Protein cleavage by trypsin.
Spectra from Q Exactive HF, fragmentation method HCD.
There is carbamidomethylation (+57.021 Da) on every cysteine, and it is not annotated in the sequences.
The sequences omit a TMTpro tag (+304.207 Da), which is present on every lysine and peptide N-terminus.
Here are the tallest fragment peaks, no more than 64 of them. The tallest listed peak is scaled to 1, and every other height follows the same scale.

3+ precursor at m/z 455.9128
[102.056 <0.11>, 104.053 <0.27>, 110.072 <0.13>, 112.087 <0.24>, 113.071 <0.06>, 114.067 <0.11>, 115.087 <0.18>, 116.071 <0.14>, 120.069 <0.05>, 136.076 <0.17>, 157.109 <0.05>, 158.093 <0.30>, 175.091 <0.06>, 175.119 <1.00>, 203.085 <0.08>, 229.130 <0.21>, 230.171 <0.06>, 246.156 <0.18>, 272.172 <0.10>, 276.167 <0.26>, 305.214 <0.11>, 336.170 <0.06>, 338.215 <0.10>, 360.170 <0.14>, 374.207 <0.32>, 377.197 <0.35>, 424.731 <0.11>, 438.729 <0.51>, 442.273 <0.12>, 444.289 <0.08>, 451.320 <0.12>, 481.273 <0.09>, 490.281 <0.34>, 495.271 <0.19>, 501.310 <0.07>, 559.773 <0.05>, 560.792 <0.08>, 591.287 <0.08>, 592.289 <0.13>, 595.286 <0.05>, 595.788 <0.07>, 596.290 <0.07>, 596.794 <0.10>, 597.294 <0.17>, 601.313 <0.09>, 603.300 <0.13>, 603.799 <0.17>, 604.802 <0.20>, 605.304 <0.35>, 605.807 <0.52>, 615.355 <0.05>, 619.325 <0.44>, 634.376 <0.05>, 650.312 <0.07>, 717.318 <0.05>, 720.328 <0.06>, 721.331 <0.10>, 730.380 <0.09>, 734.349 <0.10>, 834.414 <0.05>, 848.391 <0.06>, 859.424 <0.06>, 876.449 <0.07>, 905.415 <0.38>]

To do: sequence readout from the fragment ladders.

The precursor is at m/z 455.9128, its charge is 3+, and its neutral mass is 1364.717 Da.

y series, C-terminal end first, starting from the mass of water plus a proton (19.018):
y1 175.119: +156.101 = R
y2 246.156: +71.037 = A
y3 377.197: +131.041 = M
y4 490.281: +113.084 = L/I
y5 619.325: +129.044 = E
y6 734.349: +115.024 = D
y7 848.391: +114.042 = N
y8 905.415: +57.024 = G
Gap between the last y ion and the whole peptide (MH+): 460.31 = R with the terminal +304.21

The assignment is RGNDEIMAR, and calculation gives its mass as 1364.716 Da. The ladders do not distinguish L from I.

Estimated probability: 99%
Fragment matches:
175.119,y1
438.729,b5^2+
619.325,y5
905.415,y8
377.197,y3
490.281,y4
374.207,b4^2+
158.093,y1-NH3
104.053,imm(M)
112.087,imm(R-NH3)
229.130,y2-NH3
495.271,b6^2+
246.156,y2
360.170,y3-NH3
102.056,imm(E)
305.214,whole tag
734.349,y6
601.313,y5-H2O
730.380,b4-NH3
560.792,b7^2+
203.085,internal MA
876.449,b5
501.310,b2-NH3
848.391,y7
175.091,internal MA-CO
859.424,b5-NH3
157.109,y1-H2O
615.355,b3-NH3
717.318,y6-NH3